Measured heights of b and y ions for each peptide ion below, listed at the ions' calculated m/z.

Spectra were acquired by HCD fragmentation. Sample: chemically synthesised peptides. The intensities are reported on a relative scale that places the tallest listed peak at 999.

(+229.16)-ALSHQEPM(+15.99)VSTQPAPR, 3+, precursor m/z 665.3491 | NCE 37
175.119|125 = y1
272.172|137 = y2
301.207|162 = b1
319.695|300 = b4^2
343.209|25 = y3
383.724|999 = b5^2
414.291|287 = b2
440.262|500 = y4
448.245|599 = b6^2
496.772|225 = b7^2
501.323|849 = b3
550.282|200 = y10^2
568.320|137 = y5
570.289|162 = b8^2
619.824|50 = b9^2
638.382|849 = b4
669.368|300 = y6
756.400|749 = y7
766.441|387 = b5
855.468|599 = y8
895.484|475 = b6
910.464|25 = b15^2
1002.504|100 = y9
1099.556|237 = y10
1228.599|37 = y11

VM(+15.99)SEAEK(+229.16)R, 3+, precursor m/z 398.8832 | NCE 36
175.119|506 = y1
247.111|40 = b2
266.692|480 = y2^2
331.213|40 = y3^2
366.732|440 = y4^2
431.253|253 = y5^2
474.769|999 = y6^2
548.287|133 = y7^2
732.457|27 = y4
861.499|13 = y5

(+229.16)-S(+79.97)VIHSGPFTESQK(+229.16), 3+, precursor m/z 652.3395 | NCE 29
252.671|20 = y2^2
373.694|310 = b4^2
376.276|569 = y1
397.169|130 = b1
411.232|20 = y5^2
417.210|170 = b5^2
445.720|320 = b6^2
494.247|230 = b7^2
496.237|30 = b2
504.334|390 = y2
533.293|340 = y7^2
561.803|80 = y8^2
567.781|310 = b8^2
591.366|999 = y3
605.319|80 = y9^2
609.321|699 = b3
618.305|110 = b9^2
682.826|230 = b10^2
720.409|599 = y4
726.342|90 = b11^2
730.391|40 = y11^2
746.380|210 = b4
821.457|549 = y5
833.412|30 = b5
890.433|60 = b6
968.525|130 = y6
1065.578|100 = y7
1122.599|110 = y8
1209.631|70 = y9

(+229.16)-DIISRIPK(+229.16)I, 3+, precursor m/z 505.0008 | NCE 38
293.710|118 = y3^2
345.197|235 = b1
407.753|646 = b5^2
458.281|353 = b2
464.295|59 = b6^2
489.360|176 = y2
528.361|118 = y7^2
571.365|294 = b3
584.903|470 = y8^2
586.413|999 = y3
658.397|118 = b4
699.497|176 = y4

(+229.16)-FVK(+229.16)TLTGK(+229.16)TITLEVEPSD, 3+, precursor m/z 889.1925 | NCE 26
221.077|104 = y2
318.130|999 = y3
447.172|78 = y4
524.352|39 = b5^2
574.876|26 = b6^2
782.016|26 = b8^2
832.539|26 = b9^2
939.605|39 = b11^2
996.147|65 = b12^2
1060.669|143 = b13^2
1110.203|182 = b14^2
1174.724|713 = b15^2

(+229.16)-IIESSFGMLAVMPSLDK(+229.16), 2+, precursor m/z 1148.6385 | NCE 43
343.254|999 = b1
376.276|939 = y1
456.338|450 = b2
491.303|200 = y2
585.381|509 = b3
604.387|90 = y3
672.413|290 = b4
759.445|340 = b5
788.472|539 = y5
906.513|120 = b6
919.512|160 = y6
963.535|619 = b7
1094.575|380 = b8
1207.659|200 = b9
1278.697|150 = b10

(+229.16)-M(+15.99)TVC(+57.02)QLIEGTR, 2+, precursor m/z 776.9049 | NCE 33
175.119|500 = y1
333.188|999 = y3
377.206|250 = b1
462.231|125 = y4
577.322|125 = b3
688.399|125 = y6
865.411|125 = b5
976.488|250 = y8
1075.556|624 = y9
1176.604|375 = y10

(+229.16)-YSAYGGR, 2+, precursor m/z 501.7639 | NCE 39
175.119|999 = y1
232.140|40 = y2
289.162|90 = y3
393.234|250 = b1
452.225|80 = y4
480.266|310 = b2
551.303|789 = b3
610.294|460 = y6
714.366|440 = b4
771.387|310 = b5
828.409|310 = b6

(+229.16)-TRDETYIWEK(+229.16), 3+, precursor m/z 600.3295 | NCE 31
244.163|40 = b2^2
301.677|230 = b3^2
346.202|110 = y3^2
366.198|210 = b4^2
376.276|390 = y1
416.722|100 = b5^2
487.319|60 = b2
498.253|509 = b6^2
505.318|609 = y2
554.795|689 = b7^2
602.346|20 = b3
647.835|230 = b8^2
691.398|999 = y3
712.356|210 = b9^2
731.389|10 = b4
804.482|180 = y4
832.436|30 = b5
995.500|210 = b6
1068.593|80 = y6
1108.584|270 = b7
1197.635|80 = y7
1294.663|40 = b8
1423.706|20 = b9

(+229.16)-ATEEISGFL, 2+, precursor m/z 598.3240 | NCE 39
132.102|80 = y1
279.170|140 = y2
301.207|100 = b1
402.255|90 = b2
531.298|300 = b3
660.340|999 = b4
773.424|220 = b5
860.456|190 = b6
917.478|330 = b7

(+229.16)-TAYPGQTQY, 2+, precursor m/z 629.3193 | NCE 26
182.081|50 = y1
310.140|90 = y2
402.255|100 = b2
411.187|60 = y3
565.318|999 = b3
693.320|170 = y6
719.393|220 = b5
847.451|579 = b6
948.499|310 = b7
1076.557|40 = b8

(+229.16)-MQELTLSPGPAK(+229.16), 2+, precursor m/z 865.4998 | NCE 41
361.211|559 = b1
376.276|569 = y1
447.313|50 = y2
489.269|500 = b2
544.366|450 = y3
601.387|340 = y4
618.312|999 = b3
685.398|10 = y11^2
698.440|999 = y5
731.396|519 = b4
785.472|270 = y6
832.444|559 = b5
898.556|60 = y7
945.528|170 = b6
999.604|50 = y8
1032.560|130 = b7
1112.688|20 = y9
1186.634|20 = b9
1241.730|10 = y10

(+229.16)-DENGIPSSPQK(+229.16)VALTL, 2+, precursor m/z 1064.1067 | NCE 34
132.102|10 = y1
233.150|30 = y2
345.197|330 = b1
474.240|210 = b2
588.283|230 = b3
645.304|989 = b4
758.388|999 = b5
806.441|539 = b11^2
827.490|20 = y14^2
855.975|450 = b12^2
873.597|90 = y6
891.494|509 = b13^2
892.012|260 = y15^2
942.473|70 = b7
948.036|230 = b14^2
998.559|100 = b15^2
1029.505|100 = b8
1098.708|160 = y8
1185.740|60 = y9
1254.616|30 = b10
1369.825|360 = y11
1539.931|10 = y13

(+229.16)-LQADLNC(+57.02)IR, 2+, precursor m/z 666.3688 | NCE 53
175.119|999 = y1
288.203|190 = y2
343.254|769 = b1
431.216|100 = y7^2
448.234|70 = y3
471.313|559 = b2
542.350|170 = b3
562.277|30 = y4
657.377|779 = b4
675.361|130 = y5
770.461|40 = b5
790.388|10 = y6
884.504|30 = b6